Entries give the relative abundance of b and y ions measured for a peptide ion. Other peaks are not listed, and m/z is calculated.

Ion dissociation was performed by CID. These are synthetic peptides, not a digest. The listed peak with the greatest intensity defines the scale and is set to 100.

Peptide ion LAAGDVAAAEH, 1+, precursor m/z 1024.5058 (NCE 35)
m/z 313.187 I 3 b4
m/z 356.156 I 11 y3
m/z 427.194 I 52 y4
m/z 428.214 I 13 b5
m/z 498.231 I 75 y5
m/z 527.282 I 25 b6
m/z 597.299 I 6 y6
m/z 598.320 I 30 b7
m/z 669.357 I 48 b8
m/z 840.385 I 100 y9
m/z 911.422 I 13 y10

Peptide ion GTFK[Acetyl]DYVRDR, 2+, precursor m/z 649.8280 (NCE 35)
m/z 290.146 I 8 y2
m/z 354.693 I 31 y5(2+)
m/z 412.206 I 5 y6(2+)
m/z 446.247 I 5 y3
m/z 476.250 I 5 b4
m/z 497.259 I 6 y7(2+)
m/z 545.315 I 2 y4
m/z 562.772 I 10 b9(2+)
m/z 570.793 I 12 y8(2+)
m/z 591.277 I 12 b5
m/z 621.317 I 32 y9(2+)
m/z 708.379 I 30 y5
m/z 754.341 I 3 b6
m/z 823.406 I 5 y6
m/z 853.409 I 3 b7
m/z 993.511 I 1 y7
m/z 1009.510 I 9 b8
m/z 1124.537 I 100 b9

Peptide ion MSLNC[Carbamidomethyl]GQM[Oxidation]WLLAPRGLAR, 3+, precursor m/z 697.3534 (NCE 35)
m/z 219.080 I 2 b2
m/z 246.156 I 2 y2
m/z 332.164 I 3 b3
m/z 335.211 I 6 y6(2+)
m/z 359.240 I 2 y3
m/z 370.730 I 29 y7(2+)
m/z 416.262 I 2 y4
m/z 427.272 I 12 y8(2+)
m/z 446.207 I 8 b4
m/z 483.814 I 13 y9(2+)
m/z 572.363 I 3 y5
m/z 576.854 I 7 y10(2+)
m/z 606.237 I 9 b5
m/z 650.371 I 24 y11(2+)
m/z 663.259 I 4 b6
m/z 669.415 I 22 y6
m/z 714.401 I 15 y12(2+)
m/z 740.453 I 3 y7
m/z 742.911 I 80 y13(2+)
m/z 791.317 I 9 b7
m/z 822.927 I 84 y14(2+)
m/z 837.899 I 3 b14(2+)
m/z 853.537 I 4 y8
m/z 866.410 I 6 b15(2+)
m/z 879.948 I 100 y15(2+)
m/z 922.952 I 19 b16(2+)
m/z 936.490 I 30 y16(2+)
m/z 938.353 I 5 b8
m/z 958.471 I 13 b17(2+)
m/z 966.621 I 2 y9
m/z 980.006 I 19 y17(2+)
m/z 1350.600 I 2 b11

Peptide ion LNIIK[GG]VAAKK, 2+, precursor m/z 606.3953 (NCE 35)
m/z 228.134 I 48 b2
m/z 258.679 I 2 y5(2+)
m/z 275.208 I 10 y2
m/z 341.218 I 32 b3
m/z 346.245 I 13 y3
m/z 348.724 I 2 b5(2+)
m/z 379.748 I 1 y6(2+)
m/z 398.258 I 1 b6(2+)
m/z 417.282 I 20 y4
m/z 433.777 I 2 b7(2+)
m/z 436.290 I 14 y7(2+)
m/z 454.302 I 8 b4
m/z 469.295 I 6 b8(2+)
m/z 492.832 I 100 y8(2+)
m/z 516.350 I 29 y5
m/z 533.343 I 4 b9(2+)
m/z 549.853 I 95 y9(2+)
m/z 696.440 I 12 b5
m/z 758.488 I 67 y6
m/z 795.509 I 12 b6
m/z 866.546 I 21 b7
m/z 871.572 I 69 y7
m/z 937.583 I 24 b8
m/z 984.656 I 32 y8
m/z 1065.678 I 25 b9

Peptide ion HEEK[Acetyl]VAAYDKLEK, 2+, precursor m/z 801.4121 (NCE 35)
m/z 267.109 I 23 b2
m/z 276.155 I 13 y2
m/z 368.685 I 5 b6(2+)
m/z 389.239 I 22 y3
m/z 396.151 I 16 b3
m/z 398.216 I 2 y6(2+)
m/z 469.253 I 5 y8(2+)
m/z 485.735 I 9 b8(2+)
m/z 517.334 I 48 y4
m/z 543.249 I 12 b9(2+)
m/z 566.257 I 30 b4
m/z 603.840 I 12 y10(2+)
m/z 607.296 I 9 b10(2+)
m/z 632.361 I 13 y5
m/z 663.838 I 13 b11(2+)
m/z 665.325 I 63 b5
m/z 668.361 I 31 y11(2+)
m/z 728.359 I 76 b12(2+)
m/z 732.883 I 42 y12(2+)
m/z 736.362 I 55 b6
m/z 795.425 I 6 y6
m/z 807.400 I 18 b7
m/z 866.462 I 42 y7
m/z 937.499 I 85 y8
m/z 970.463 I 38 b8
m/z 1036.567 I 56 y9
m/z 1085.490 I 100 b9
m/z 1206.673 I 31 y10
m/z 1213.585 I 23 b10
m/z 1326.669 I 15 b11
m/z 1335.715 I 73 y11
m/z 1455.711 I 15 b12
m/z 1464.758 I 9 y12

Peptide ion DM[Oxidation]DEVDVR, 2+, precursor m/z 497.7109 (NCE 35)
m/z 175.119 I 14 y1
m/z 263.070 I 24 b2
m/z 274.187 I 66 y2
m/z 366.680 I 3 y6(2+)
m/z 378.097 I 14 b3
m/z 389.214 I 34 y3
m/z 440.197 I 18 y7(2+)
m/z 488.283 I 100 y4
m/z 507.139 I 11 b4
m/z 606.208 I 14 b5
m/z 617.325 I 16 y5
m/z 721.234 I 43 b6
m/z 732.352 I 68 y6
m/z 820.303 I 6 b7